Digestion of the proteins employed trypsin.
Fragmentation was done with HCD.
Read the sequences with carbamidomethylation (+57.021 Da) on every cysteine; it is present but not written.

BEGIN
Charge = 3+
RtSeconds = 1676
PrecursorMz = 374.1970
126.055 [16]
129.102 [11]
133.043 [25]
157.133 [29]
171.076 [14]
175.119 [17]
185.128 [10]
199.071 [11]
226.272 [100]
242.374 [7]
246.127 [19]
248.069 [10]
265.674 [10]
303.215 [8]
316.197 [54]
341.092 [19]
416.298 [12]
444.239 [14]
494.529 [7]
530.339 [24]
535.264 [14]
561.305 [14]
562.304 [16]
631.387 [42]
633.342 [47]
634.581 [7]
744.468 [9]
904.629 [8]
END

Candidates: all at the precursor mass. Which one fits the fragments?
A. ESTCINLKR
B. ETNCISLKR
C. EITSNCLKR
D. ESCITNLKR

ESCITNLKR, choice D.

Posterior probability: 0.99
Ions assigned: 133.043 [Imm-C(cam)] | 175.119 [y1] | 199.071 [b2-H2O] | 265.674 [y4^2+] | 303.215 [y2] | 316.197 [y5^2+] | 416.298 [y3] | 444.239 [y7-NH3^2+] | 530.339 [y4] | 631.387 [y5] | 744.468 [y6]